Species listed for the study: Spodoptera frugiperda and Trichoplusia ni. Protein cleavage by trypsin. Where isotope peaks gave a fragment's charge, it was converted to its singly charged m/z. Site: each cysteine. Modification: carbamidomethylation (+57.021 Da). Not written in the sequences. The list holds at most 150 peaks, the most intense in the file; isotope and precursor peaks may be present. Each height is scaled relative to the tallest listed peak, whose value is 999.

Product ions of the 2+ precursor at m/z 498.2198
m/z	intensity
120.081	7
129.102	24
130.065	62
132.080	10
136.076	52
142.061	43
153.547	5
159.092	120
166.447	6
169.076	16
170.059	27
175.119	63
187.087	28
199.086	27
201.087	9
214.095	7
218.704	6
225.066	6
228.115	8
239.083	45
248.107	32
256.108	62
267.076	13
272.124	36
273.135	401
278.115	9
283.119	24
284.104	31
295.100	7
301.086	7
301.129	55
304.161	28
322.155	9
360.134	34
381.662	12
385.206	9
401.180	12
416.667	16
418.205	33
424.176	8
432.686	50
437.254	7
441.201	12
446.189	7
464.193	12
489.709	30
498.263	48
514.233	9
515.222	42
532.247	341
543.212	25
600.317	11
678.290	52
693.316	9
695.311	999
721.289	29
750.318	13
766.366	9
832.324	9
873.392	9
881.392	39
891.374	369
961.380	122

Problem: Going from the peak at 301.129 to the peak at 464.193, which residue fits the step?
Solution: With a residue mass of 163.063, tyrosine (Y) matches the gap of 163.064.

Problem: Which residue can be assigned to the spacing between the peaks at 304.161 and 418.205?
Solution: gap=114.044; residue=asparagine (N); residue mass=114.043

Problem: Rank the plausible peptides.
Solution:
  NWYNNER (prob. 0.99)

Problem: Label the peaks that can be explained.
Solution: immonium Y = 136.08 | immonium W = 159.09 | y1 = 175.12 | a2 = 273.14 | int. YN = 278.12 | b2-H2O = 283.12 | b2-NH3 = 284.10 | b2 = 301.13 | y2 = 304.16 | y3-NH3 = 401.18 | y3 = 418.21 | y6-NH3²⁺ = 432.69 | y6²⁺ = 441.20 | b3 = 464.19 | prec-NH3²⁺ = 489.71 | y4-H2O = 514.23 | y4-NH3 = 515.22 | y4 = 532.25 | y5-NH3 = 678.29 | y5 = 695.31 | y6 = 881.39

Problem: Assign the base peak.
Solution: The annotation at m/z 695.311 is y5, which stands for the last 5 residues (YNNER), charge 1+.

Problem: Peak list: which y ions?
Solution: y1, y2, y3, y4, y5 and y6.

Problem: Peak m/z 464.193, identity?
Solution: That's b3 at m/z 464.193, in other words the first 3 residues (NWY), charge 1+.

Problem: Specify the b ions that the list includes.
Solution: b2 and b3.